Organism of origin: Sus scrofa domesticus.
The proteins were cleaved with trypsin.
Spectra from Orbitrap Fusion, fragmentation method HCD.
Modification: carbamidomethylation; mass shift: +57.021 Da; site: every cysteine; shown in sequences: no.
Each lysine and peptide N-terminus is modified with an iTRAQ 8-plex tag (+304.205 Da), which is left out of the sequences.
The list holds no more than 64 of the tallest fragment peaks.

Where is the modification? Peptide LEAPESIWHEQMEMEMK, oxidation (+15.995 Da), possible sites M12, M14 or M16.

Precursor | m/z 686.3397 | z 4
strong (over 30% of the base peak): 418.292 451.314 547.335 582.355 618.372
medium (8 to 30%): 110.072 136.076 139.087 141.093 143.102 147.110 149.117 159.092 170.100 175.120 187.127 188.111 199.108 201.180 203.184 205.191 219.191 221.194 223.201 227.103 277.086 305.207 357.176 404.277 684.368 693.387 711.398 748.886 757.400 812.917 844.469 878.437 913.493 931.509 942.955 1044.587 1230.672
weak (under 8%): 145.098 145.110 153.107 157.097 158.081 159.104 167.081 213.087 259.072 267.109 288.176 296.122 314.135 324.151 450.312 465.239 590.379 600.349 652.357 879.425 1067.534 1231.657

The modification is assigned to M14: LEAPESIWHEQMEM[Oxidation]EMK. The signal assigned to b12++ at 878.437 and b13++ at 942.955 is compatible with M14 and not with M12. Compatible with y2 at 582.355 and y3 at 711.398: M14. Not compatible: M16.

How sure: very likely
Fragment annotation: 110.07 (Imm-H) | 159.09 (Imm-W) | 199.11 (PE-CO internal) | 227.10 (PE internal) | 259.07 (EM[Oxidation]-H2O internal) | 267.11 (HE internal) | 277.09 (EM[Oxidation] internal) | 296.12 (PES-H2O internal) | 314.14 (PES internal) | 418.29 (b1) | 451.31 (y1) | 547.34 (b2) | 582.36 (y2) | 590.38 (a3) | 618.37 (b3) | 684.37 (b9++) | 693.39 (y3-H2O) | 711.40 (y3) | 748.89 (b10++) | 812.92 (b11++) | 844.47 (b5) | 878.44 (b12++) | 913.49 (b6-H2O) | 931.51 (b6) | 942.96 (b13++) | 1044.59 (b7) | 1230.67 (b8)